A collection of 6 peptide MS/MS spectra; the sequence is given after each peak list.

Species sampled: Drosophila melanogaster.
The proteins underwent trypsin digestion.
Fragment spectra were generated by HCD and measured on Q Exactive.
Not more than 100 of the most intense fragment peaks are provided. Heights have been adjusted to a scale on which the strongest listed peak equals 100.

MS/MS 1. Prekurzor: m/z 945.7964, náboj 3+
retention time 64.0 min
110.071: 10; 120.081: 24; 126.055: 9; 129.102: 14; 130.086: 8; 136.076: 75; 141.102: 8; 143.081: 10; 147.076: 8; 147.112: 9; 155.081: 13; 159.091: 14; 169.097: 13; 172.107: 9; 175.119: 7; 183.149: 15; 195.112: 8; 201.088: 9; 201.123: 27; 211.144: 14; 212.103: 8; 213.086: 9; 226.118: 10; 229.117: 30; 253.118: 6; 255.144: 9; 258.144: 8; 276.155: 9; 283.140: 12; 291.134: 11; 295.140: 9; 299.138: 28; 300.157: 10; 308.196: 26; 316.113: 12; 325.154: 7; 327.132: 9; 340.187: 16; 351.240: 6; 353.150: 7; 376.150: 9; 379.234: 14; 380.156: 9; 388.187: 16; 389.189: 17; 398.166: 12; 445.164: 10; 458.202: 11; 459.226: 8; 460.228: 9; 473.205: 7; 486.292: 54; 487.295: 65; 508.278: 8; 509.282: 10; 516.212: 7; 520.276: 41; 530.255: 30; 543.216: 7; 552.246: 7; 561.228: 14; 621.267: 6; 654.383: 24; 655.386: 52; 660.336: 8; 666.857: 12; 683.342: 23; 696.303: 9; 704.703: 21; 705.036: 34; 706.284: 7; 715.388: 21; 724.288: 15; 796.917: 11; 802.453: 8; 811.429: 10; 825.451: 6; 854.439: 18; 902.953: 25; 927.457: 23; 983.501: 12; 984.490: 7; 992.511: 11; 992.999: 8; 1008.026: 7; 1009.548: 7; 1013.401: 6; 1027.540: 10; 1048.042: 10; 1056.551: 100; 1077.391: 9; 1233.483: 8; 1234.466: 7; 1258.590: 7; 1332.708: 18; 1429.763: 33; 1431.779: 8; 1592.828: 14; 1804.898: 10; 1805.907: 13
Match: YYDGPGAPPLPDYPPPQRPPPPGFDK
Confidence: 90%
Theoretical neutral mass: 2834.3704 Da
Peaks accounted for: y1 = 147.112 | y6 = 660.336 | y8 = 854.439 | y12 = 1332.708 | y12^2+ = 666.857 | y13 = 1429.763 | y13^2+ = 715.388 | y14 = 1592.828 | y14^2+ = 796.917 | y16 = 1804.898 | y16^2+ = 902.953 | y18^2+ = 1008.026 | y19^2+ = 1056.551 | b2 = 327.132 | b7 = 724.288 | y1-18 = 129.102 | y1-17 = 130.086 | y19-17^2+ = 1048.042 | b7-18 = 706.284 | a2 = 299.138 | a7 = 696.303 | int. GPG = 212.103 | int. PGA = 226.118 | int. GPGA = 283.140 | int. PPL = 308.196 | int. PDY = 376.150 | int. APPL = 379.234 | int. PDYP = 473.205 | int. PPLPD = 520.276 | int. PPLPDY = 683.342 | F immonium = 120.081 | Y immonium = 136.076 | y16 isotope = 1805.907

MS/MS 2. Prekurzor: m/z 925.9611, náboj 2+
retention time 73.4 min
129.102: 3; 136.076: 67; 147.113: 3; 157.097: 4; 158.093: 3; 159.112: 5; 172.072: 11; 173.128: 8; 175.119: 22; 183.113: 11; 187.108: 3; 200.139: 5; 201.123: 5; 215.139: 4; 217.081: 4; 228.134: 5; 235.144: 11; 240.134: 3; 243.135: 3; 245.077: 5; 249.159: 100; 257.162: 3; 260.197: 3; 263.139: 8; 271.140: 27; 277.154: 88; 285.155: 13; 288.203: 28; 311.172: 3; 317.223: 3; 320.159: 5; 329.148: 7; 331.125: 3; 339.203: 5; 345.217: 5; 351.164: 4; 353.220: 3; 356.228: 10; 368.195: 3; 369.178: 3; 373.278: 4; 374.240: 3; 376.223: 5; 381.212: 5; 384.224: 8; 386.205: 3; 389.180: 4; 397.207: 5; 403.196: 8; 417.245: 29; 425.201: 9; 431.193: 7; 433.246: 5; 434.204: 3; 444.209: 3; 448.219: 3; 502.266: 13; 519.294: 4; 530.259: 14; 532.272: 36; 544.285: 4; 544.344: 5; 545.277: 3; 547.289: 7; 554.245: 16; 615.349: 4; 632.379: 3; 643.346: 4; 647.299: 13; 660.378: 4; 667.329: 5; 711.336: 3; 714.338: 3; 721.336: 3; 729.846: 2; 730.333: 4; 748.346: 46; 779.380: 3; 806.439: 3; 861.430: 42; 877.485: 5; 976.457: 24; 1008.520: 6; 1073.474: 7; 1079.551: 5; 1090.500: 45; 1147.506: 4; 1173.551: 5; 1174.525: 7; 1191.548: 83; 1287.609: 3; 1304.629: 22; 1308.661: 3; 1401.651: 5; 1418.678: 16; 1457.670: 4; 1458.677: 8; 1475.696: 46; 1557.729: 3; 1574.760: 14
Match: LYVGNLTNDITDDELR
Confidence: 99%
Theoretical neutral mass: 1849.9058 Da
Peaks accounted for: y1 = 175.119 | y2 = 288.203 | y3 = 417.245 | y4 = 532.272 | y5 = 647.299 | y6 = 748.346 | y7 = 861.430 | y8 = 976.457 | y9 = 1090.500 | y10 = 1191.548 | y11 = 1304.629 | y12 = 1418.678 | y13 = 1475.696 | y14 = 1574.760 | b2 = 277.154 | b3 = 376.223 | b4 = 433.246 | b5 = 547.289 | y1-17 = 158.093 | y6-18 = 730.333 | y9-17 = 1073.474 | y10-17 = 1174.525 | y11-17 = 1287.609 | y12-17 = 1401.651 | y13-17 = 1458.677 | y14-17 = 1557.729 | y14-17^2+ = 779.380 | b5-17 = 530.259 | b6-17 = 643.346 | a2 = 249.159 | a5 = 519.294 | int. VG-28 = 129.102 | int. VG = 157.097 | int. GN = 172.072 | int. NL-28 = 200.139 | int. LT = 215.139 | int. TD = 217.081 | int. NL = 228.134 | int. YV-28 = 235.144 | int. EL = 243.135 | int. DE = 245.077 | int. YV = 263.139 | int. VGN = 271.140 | int. GNL = 285.155 | int. YVG = 320.159 | int. TND = 331.125 | int. VGNL = 384.224 | int. GNLT = 386.205 | int. YVGN = 434.204 | int. LTND = 444.209 | Y immonium = 136.076

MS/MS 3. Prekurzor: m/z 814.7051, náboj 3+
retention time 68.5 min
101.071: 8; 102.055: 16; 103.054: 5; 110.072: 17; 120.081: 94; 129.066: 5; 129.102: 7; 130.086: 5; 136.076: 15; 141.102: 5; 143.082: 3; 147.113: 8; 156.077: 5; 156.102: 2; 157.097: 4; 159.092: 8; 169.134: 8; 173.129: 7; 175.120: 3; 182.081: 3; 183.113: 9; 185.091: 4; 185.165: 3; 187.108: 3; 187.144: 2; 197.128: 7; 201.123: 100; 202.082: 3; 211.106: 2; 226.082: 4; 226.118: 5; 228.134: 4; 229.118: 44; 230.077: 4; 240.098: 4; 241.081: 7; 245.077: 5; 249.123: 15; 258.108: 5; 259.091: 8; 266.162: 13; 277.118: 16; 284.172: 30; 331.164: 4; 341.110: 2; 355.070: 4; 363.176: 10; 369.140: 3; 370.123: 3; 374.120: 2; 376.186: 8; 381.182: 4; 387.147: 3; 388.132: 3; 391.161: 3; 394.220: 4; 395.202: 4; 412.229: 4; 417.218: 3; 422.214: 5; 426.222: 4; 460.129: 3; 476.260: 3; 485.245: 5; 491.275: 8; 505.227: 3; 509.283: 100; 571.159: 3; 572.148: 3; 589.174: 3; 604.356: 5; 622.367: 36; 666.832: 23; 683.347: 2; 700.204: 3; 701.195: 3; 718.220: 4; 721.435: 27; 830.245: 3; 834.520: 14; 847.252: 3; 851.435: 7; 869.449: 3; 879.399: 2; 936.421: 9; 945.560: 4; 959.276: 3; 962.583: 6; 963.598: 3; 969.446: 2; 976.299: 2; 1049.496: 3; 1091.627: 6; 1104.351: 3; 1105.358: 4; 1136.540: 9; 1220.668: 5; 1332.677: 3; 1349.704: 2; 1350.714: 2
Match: DLFENDDDEEEEQIVLPQHK
Confidence: 99%
Theoretical neutral mass: 2441.0870 Da
Peaks accounted for: y1 = 147.113 | y2 = 284.172 | y3 = 412.229 | y4 = 509.283 | y5 = 622.367 | y6 = 721.435 | y7 = 834.520 | y8 = 962.583 | y9 = 1091.627 | y10 = 1220.668 | y11 = 1349.704 | y16^2+ = 969.446 | b2 = 229.118 | b3 = 376.186 | b4 = 505.227 | y1-18 = 129.102 | y1-17 = 130.086 | y2-18 = 266.162 | y3-18 = 394.220 | y3-17 = 395.202 | y4-18 = 491.275 | y8-17 = 945.560 | y11-17 = 1332.677 | b2-18 = 211.106 | a2 = 201.123 | int. ND-28 = 202.082 | int. PQ = 226.118 | int. ND = 230.077 | int. EQ-18 = 240.098 | int. EE-18 = 241.081 | int. DE = 245.077 | int. FE-28 = 249.123 | int. EQ = 258.108 | int. EE = 259.091 | int. FE = 277.118 | int. PQH = 363.176 | int. EEE-18 = 370.123 | int. DEE = 374.120 | int. EEE = 388.132 | int. FEN = 391.161 | int. NDDD = 460.129 | int. LPQH = 476.260 | Q immonium = 101.071 | E immonium = 102.055 | H immonium = 110.072 | F immonium = 120.081 | y11 isotope = 1350.714

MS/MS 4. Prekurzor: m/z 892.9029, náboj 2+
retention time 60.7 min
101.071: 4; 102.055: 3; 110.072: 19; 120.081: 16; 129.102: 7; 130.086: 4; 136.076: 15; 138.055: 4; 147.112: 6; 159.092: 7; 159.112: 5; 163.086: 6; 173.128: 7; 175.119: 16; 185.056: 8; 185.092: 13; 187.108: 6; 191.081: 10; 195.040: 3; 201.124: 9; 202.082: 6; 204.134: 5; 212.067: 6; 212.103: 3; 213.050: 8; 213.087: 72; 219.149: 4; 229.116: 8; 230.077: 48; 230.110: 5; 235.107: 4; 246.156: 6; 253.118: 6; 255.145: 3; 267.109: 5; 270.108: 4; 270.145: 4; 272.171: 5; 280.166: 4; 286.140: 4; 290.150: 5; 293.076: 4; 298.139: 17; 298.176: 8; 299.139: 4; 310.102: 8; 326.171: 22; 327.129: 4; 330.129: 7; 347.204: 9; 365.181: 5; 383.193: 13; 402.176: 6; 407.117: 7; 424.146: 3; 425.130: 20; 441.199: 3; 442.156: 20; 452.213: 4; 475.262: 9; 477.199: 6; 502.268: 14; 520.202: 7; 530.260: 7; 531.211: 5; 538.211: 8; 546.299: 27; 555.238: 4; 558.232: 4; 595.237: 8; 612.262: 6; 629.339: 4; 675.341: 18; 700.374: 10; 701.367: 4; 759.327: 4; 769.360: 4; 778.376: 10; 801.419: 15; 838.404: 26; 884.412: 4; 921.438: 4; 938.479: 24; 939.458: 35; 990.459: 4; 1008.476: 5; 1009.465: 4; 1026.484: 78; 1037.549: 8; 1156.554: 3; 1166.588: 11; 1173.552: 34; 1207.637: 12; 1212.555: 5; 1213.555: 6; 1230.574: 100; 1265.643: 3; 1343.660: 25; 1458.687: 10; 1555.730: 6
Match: DNPDLGFSTYEAQTAR
Confidence: 90%
Theoretical neutral mass: 1783.8013 Da
Peaks accounted for: y1 = 175.119 | y2 = 246.156 | y3 = 347.204 | y4 = 475.262 | y5 = 546.299 | y6 = 675.341 | y7 = 838.404 | y8 = 939.458 | y9 = 1026.484 | y10 = 1173.552 | y11 = 1230.574 | y12 = 1343.660 | y13 = 1458.687 | y14 = 1555.730 | y14^2+ = 778.376 | b2 = 230.077 | b3 = 327.129 | b4 = 442.156 | b5 = 555.238 | b6 = 612.262 | b7 = 759.327 | y8-18 = 921.438 | y9-18 = 1008.476 | y9-17 = 1009.465 | y11-18 = 1212.555 | y11-17 = 1213.555 | y14-18^2+ = 769.360 | b2-18 = 212.067 | b2-17 = 213.050 | b3-17 = 310.102 | b4-18 = 424.146 | b4-17 = 425.130 | b5-17 = 538.211 | b6-17 = 595.237 | a2 = 202.082 | int. PD-28 = 185.092 | int. DL-28 = 201.124 | int. NP = 212.103 | int. PD = 213.087 | int. DL = 229.116 | int. FS = 235.107 | int. DLG = 286.140 | int. PDL = 326.171 | int. PDLG = 383.193 | int. PDLGF = 530.260 | Q immonium = 101.071 | E immonium = 102.055 | F immonium = 120.081 | Y immonium = 136.076

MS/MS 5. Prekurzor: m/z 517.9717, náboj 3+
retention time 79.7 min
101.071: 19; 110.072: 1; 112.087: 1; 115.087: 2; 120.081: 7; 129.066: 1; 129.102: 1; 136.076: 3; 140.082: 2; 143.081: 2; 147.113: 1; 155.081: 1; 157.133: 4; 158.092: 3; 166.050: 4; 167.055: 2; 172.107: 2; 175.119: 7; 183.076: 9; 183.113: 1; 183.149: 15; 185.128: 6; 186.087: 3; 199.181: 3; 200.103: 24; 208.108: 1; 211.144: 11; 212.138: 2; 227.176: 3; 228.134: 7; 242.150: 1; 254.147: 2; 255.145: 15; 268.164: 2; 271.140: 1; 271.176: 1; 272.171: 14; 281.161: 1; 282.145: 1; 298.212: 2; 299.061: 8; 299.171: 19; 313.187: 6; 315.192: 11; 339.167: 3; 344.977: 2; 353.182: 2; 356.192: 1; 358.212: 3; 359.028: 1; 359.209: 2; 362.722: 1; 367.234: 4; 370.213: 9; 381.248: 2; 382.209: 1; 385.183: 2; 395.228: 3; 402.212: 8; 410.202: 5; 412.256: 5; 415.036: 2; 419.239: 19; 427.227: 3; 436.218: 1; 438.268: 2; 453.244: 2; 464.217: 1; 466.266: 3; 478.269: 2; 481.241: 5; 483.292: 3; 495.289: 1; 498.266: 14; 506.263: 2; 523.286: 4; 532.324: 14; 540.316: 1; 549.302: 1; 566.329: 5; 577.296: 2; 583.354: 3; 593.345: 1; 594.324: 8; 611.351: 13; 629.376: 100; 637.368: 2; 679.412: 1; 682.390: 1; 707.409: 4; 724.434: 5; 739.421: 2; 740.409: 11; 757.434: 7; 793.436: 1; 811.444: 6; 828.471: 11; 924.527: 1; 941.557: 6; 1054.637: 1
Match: AQLNALLAQPIFPR
Confidence: 99%
Theoretical neutral mass: 1550.8933 Da
Peaks accounted for: y1 = 175.119 | y2 = 272.171 | y3 = 419.239 | y4 = 532.324 | y5 = 629.376 | y5^2+ = 315.192 | y6 = 757.434 | y7 = 828.471 | y8 = 941.557 | y9 = 1054.637 | b2 = 200.103 | b3 = 313.187 | b4 = 427.227 | b5 = 498.266 | b6 = 611.351 | b7 = 724.434 | y1-17 = 158.092 | y2-17 = 255.145 | y3-17 = 402.212 | y6-17 = 740.409 | y7-17 = 811.444 | y8-17 = 924.527 | b2-17 = 183.076 | b4-17 = 410.202 | b5-17 = 481.241 | b6-18 = 593.345 | b6-17 = 594.324 | b7-17 = 707.409 | a2 = 172.107 | a6 = 583.354 | int. AL-28 = 157.133 | int. PI-28 = 183.149 | int. AL = 185.128 | int. NA = 186.087 | int. LL-28 = 199.181 | int. PI = 211.144 | int. LL = 227.176 | int. LN = 228.134 | int. QL = 242.150 | int. ALL = 298.212 | int. LNA = 299.171 | int. QLN = 356.192 | int. PIF = 358.212 | int. LNAL = 412.256 | Q immonium = 101.071 | R-17 immonium = 112.087 | F immonium = 120.081

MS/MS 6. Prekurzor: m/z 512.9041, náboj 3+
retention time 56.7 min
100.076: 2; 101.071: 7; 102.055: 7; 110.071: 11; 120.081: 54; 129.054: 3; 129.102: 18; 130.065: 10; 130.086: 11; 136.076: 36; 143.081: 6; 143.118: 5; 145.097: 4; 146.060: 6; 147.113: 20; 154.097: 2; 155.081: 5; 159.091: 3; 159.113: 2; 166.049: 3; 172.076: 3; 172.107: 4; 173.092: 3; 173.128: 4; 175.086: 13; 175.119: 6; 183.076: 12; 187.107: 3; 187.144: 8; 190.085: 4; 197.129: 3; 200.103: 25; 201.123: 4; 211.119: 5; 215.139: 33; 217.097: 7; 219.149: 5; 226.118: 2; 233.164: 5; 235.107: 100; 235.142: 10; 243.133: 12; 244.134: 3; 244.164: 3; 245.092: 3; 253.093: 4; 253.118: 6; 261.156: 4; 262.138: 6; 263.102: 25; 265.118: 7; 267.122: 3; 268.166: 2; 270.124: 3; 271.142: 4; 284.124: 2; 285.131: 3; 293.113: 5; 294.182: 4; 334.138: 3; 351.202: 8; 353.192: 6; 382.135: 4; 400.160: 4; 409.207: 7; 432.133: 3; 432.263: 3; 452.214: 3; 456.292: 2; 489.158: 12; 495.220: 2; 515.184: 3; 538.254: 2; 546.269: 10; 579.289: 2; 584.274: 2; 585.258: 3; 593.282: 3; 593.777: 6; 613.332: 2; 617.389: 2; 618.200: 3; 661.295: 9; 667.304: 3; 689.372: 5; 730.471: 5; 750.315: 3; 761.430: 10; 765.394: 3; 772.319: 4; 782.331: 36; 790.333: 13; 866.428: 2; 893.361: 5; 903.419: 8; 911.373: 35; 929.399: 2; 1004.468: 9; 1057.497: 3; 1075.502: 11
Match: DFAQATLEDHFDK
Confidence: 99%
Theoretical neutral mass: 1535.6892 Da
Peaks accounted for: y1 = 147.113 | y2 = 262.138 | y3 = 409.207 | y4 = 546.269 | y5 = 661.295 | y6 = 790.333 | y7 = 903.419 | y7^2+ = 452.214 | y8 = 1004.468 | y9 = 1075.502 | y9^2+ = 538.254 | b2 = 263.102 | b3 = 334.138 | y1-18 = 129.102 | y1-17 = 130.086 | y6-18 = 772.319 | y9-18 = 1057.497 | y10-18^2+ = 593.282 | y10-17^2+ = 593.777 | b2-18 = 245.092 | a2 = 235.107 | int. AQA = 271.142 | int. EDH = 382.135 | int. DHF = 400.160 | int. LEDH = 495.220 | int. DHFD = 515.184 | Q immonium = 101.071 | E immonium = 102.055 | H immonium = 110.071 | F immonium = 120.081